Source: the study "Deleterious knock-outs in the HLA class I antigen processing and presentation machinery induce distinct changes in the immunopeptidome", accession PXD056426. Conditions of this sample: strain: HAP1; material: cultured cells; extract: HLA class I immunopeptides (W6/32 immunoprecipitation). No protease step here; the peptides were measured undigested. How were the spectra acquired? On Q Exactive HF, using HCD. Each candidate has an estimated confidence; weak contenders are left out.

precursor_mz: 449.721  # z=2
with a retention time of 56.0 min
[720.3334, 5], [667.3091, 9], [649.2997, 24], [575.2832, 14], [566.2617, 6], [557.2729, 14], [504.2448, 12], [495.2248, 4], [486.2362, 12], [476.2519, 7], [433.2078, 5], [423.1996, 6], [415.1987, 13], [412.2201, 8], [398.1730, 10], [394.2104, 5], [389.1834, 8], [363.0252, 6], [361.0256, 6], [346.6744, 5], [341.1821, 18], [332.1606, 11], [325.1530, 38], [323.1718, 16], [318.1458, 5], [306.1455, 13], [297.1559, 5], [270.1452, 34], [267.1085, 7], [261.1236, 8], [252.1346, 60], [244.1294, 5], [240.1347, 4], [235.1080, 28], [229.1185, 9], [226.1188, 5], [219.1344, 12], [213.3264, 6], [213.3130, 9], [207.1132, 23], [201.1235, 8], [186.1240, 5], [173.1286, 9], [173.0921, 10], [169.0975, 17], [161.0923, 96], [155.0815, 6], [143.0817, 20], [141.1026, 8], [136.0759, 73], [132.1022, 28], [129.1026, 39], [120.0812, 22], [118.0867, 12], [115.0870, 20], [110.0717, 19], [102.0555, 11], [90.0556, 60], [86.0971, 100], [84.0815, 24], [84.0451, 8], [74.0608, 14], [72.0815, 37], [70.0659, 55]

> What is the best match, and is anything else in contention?
1. YAYPATAAA 95%
2. AYAYPATAA 5%
The evidence is split between these peptides.

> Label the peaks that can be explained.
90.0556 is y1 | 161.0923 is y2 | 235.1080 is b2 | 398.1730 is b3 | 495.2248 is b4 | 566.2617 is b5 | 667.3091 is b6 | 143.0817 is y2-H2O | 649.2997 is b6-H2O | 720.3334 is b7-H2O | 207.1132 is a2 | 226.1188 is int. ATA-H2O | 244.1294 is int. ATA | 252.1346 is int. PAT-H2O | 270.1452 is int. PAT | 332.1606 is int. AYP | 341.1821 is int. PATA | 412.2201 is int. PATAA | 433.2078 is int. YPAT | 70.0659 is P immonium | 74.0608 is T immonium | 136.0759 is Y immonium